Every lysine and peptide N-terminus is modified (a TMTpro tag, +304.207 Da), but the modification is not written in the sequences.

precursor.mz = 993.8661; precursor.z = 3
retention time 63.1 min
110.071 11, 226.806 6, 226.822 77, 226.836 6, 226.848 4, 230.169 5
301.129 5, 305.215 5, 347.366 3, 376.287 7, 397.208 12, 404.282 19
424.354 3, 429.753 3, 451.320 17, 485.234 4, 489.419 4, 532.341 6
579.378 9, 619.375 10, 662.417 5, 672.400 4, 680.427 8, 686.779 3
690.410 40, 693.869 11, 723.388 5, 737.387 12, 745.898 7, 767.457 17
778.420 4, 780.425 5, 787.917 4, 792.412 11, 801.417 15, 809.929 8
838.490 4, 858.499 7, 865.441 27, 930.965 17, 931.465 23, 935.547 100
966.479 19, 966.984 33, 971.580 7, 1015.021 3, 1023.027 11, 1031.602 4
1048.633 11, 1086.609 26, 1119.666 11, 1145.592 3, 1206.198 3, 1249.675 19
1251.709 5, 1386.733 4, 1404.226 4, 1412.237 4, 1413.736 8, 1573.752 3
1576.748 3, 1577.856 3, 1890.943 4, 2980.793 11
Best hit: VGASAPAIDYHSQQMALPASTQK (99%)
Mods: only the fixed ones | Chemical formula: C118[13C]14H213N31[15N]4O40S | Share of listed intensity explained: 74% | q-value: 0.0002 | Order not fixed by the main ion series: G2-A3, P6-A7
Annotated peaks: 110.071: immonium H, 301.129: internal YH, 305.215: tag ion, 376.287: a1, 397.208: internal PAID, 404.282: b1, 451.320: y1, 485.234: internal PASTQ, 532.341: b3, 579.378: y2, 619.375: b4, 662.417: y3-18, 672.400: b5-18, 680.427: y3, 690.410: b5, 693.869: b11^2, 737.387: b12^2, 767.457: y4, 792.412: b13-18^2, 801.417: b13^2, 838.490: y5, 858.499: b7, 865.441: b14^2, 930.965: b15^2, 931.465: b15^2+i, 935.547: y6, 966.479: b16^2, 966.984: b16^2+i, 971.580: b8, 1023.027: b17^2, 1031.602: y7-17, 1048.633: y7, 1086.609: b9, 1119.666: y8, 1145.592: y18^2, 1249.675: b10, 1386.733: b11

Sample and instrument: The digestion used trypsin. Acquisition was done on Orbitrap Fusion Lumos.